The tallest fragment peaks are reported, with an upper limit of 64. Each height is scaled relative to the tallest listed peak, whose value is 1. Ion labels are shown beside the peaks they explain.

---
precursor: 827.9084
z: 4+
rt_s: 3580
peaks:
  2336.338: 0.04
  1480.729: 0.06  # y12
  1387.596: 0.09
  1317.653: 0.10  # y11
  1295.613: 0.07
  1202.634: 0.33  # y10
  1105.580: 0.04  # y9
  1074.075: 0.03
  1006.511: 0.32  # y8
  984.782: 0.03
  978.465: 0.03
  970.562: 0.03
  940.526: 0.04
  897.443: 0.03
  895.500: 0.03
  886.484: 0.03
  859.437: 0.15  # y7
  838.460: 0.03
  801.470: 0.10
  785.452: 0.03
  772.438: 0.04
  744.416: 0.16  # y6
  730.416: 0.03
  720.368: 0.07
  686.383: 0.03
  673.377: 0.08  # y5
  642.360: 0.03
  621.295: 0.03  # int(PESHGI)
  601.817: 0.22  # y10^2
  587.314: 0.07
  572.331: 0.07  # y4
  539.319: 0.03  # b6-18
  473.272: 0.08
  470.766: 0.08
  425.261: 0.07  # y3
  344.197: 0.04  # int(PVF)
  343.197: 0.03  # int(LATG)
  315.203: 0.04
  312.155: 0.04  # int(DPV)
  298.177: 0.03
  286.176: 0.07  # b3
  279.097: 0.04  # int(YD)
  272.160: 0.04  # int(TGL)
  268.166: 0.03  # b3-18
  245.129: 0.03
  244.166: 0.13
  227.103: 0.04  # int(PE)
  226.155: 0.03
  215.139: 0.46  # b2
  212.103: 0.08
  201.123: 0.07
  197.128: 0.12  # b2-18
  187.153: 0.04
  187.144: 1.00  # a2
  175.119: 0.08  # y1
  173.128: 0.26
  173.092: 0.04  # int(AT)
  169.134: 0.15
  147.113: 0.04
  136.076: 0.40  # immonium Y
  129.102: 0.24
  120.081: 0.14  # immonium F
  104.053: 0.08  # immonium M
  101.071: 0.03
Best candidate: TLATGLYPESHGIVGNSMYDPVFDATFHLR - probable, 90%
Monoisotopic mass: 3307.5972 Da
Precursor error: +2.2 ppm
Peptide ends: one end was not made by the enzyme

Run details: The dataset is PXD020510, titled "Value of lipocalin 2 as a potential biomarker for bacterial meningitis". Species sampled: Homo sapiens. The sample: material: cerebrospinal fluid. For digestion, trypsin was used. Instrument: Q Exactive HF.